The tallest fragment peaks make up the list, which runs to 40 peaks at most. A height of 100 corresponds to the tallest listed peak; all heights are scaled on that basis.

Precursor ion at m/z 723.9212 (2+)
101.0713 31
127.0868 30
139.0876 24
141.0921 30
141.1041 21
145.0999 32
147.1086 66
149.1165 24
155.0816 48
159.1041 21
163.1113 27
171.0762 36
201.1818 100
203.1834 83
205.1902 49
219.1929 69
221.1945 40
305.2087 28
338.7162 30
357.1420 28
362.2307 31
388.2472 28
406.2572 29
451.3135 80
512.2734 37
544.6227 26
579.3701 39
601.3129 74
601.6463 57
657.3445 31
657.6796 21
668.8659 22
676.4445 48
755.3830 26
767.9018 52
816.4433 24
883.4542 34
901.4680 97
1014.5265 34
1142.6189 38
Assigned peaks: 101.0713 (imm Q), 406.2572 (b1), 451.3135 (y1), 755.3830 (b4), 883.4542 (b5)
Proposed peptides:
* (+304.21)-TYGEQLK(+304.21) (0.90)
PTMs: an iTRAQ 8-plex tag on the N-terminus and an iTRAQ 8-plex tag on K7
Chemical formula: C51[13C]14H107N15[15N]2O19
Mass error: -4.2 ppm
Intensity explained: 12%
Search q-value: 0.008
Observed mass: 1445.828 Da

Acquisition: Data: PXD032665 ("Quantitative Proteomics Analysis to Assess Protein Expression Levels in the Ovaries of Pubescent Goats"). Species of origin: Capra hircus. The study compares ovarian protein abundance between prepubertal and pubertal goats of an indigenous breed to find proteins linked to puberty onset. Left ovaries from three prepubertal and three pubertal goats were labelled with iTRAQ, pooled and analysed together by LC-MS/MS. Sample conditions: strain: Anhui white goat; material: ovary; itraq mix: prepubertal and pubertal ovaries. The protease here was trypsin. The spectra were recorded on Q Exactive HF.